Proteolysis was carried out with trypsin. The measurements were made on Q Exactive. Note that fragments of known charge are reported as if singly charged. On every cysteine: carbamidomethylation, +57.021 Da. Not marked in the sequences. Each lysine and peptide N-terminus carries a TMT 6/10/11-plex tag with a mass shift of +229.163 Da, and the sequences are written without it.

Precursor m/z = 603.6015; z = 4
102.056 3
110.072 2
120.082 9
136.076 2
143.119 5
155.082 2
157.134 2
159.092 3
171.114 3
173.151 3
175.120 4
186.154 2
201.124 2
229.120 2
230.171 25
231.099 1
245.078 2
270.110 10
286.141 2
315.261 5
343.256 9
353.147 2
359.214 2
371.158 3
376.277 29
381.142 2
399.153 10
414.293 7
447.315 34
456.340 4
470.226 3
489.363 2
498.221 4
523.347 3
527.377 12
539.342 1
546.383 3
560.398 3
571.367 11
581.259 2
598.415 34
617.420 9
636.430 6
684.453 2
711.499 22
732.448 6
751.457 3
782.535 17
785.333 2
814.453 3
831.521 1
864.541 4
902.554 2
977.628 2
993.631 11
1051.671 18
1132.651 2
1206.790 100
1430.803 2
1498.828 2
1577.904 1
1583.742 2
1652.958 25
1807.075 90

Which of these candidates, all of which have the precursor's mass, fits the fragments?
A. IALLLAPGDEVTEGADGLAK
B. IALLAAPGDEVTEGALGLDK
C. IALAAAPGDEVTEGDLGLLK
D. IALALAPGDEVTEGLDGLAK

Choose D, IALALAPGDEVTEGLDGLAK. Ion types: b and y; matched: 8 for A, 8 for B, 6 for C and 13 for D.

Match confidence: 0.99
Fragment annotation: 102.06 [immonium E], 230.17 [whole tag], 270.11 [int(PGD)], 286.14 [int(GLD)], 315.26 [a1], 343.26 [b1], 376.28 [y1], 399.15 [int(PGDE)], 414.29 [b2], 447.32 [y2], 498.22 [int(PGDEV)], 527.38 [b3], 560.40 [y3], 598.42 [b4], 617.42 [y4], 711.50 [b5], 732.45 [y5], 782.54 [b6], 902.55 [y7], 1132.65 [y9]